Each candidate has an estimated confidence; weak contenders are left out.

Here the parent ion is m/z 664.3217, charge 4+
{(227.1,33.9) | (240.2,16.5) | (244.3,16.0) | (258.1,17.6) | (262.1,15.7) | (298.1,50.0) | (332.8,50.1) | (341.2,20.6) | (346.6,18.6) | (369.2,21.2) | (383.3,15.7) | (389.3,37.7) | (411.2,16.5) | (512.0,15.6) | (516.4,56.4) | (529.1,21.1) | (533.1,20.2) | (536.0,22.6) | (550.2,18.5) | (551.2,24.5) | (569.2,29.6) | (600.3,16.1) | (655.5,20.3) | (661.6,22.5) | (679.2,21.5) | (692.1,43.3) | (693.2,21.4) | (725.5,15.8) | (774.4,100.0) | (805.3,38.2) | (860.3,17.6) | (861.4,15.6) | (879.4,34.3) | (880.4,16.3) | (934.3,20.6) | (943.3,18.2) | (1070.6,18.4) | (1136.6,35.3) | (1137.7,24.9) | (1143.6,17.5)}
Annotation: 550.2 [y(4)], 679.2 [y(5) +E], 879.4 [y(7) +SI], 1136.6 [y(10) +GTV], 725.5 [y(13)++ +EAL], 516.4 [y(14)+++ +P], 1143.6 [y(20)++], 369.2 [b(3) +C[Carbamidomethyl]AH], 529.1 [b(4) +C[Carbamidomethyl]], 692.1 [b(5) +Y], 346.6 [b(5)++], 805.3 [b(6) +L], 934.3 [b(7) +E], 258.1 [y(2)-NH3], 693.2 [b(5) isotope], 880.4 [y(7) isotope], 1137.7 [y(10) isotope]
Suggested sequence: C[Carbamidomethyl]AHC[Carbamidomethyl]YLESSPEALGTVSIEQFKK
ID confidence: confident
Next best: none
Modified residues: carbamidomethylation on C1 and carbamidomethylation on C4
Molecular formula: C115H180N30O38S2
Calculated mass: 2653.2516 Da
Precursor mass error: +2.3 ppm
Organism: Bacillus subtilis
Order not fixed by the main ion series: C1-H3, E11-L13, G14-V16, S17-I18, Q20-K23

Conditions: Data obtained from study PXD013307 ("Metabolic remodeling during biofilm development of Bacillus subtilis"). Organism: Bacillus subtilis subsp. subtilis NCIB 3610 = ATCC 6051 = DSM 10. For digestion, trypsin was used. Tandem mass spectra were obtained by HCD. Fragment tolerance: 0.5 m/z.